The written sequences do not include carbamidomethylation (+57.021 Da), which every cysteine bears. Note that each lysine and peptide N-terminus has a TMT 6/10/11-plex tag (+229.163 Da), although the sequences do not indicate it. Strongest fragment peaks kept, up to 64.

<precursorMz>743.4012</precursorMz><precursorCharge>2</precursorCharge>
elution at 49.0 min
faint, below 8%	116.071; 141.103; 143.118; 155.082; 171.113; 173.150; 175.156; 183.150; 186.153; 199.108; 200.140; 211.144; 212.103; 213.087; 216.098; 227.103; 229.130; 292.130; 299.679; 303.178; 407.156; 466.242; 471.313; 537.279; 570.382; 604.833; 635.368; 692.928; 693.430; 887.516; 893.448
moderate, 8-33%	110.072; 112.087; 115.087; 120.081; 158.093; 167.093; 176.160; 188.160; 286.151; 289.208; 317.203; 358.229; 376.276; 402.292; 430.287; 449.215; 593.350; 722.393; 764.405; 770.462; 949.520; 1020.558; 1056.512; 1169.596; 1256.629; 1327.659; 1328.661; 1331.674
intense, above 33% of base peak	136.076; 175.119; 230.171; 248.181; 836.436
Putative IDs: {"SIYENIAYGAR": "99%"}
Share of listed intensity explained: 57% | Bond coverage: 9 of 10 | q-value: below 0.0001
Ions assigned: 175.119 = y1, 303.178 = y3, 466.242 = y4, 537.279 = y5, 764.405 = y7, 893.448 = y8, 1056.512 = y9, 1169.596 = y10, 317.203 = b1, 430.287 = b2, 593.350 = b3, 722.393 = b4, 836.436 = b5, 949.520 = b6, 1020.558 = b7, 158.093 = y1-NH3, 229.130 = y2-NH3, 286.151 = y3-NH3, 449.215 = y4-NH3, 289.208 = a1, 402.292 = a2, 292.130 = int AYG, 407.156 = int YEN, 112.087 = R-NH3 immonium, 136.076 = Y immonium, 230.171 = intact tag

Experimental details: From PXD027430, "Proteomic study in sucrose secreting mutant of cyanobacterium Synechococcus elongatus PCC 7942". The sample was obtained from Synechococcus elongatus PCC 7942 = FACHB-805. Recorded for this sample: strain: PCC 7942. Digestion was done with trypsin. Acquisition instrument: Q Exactive HF.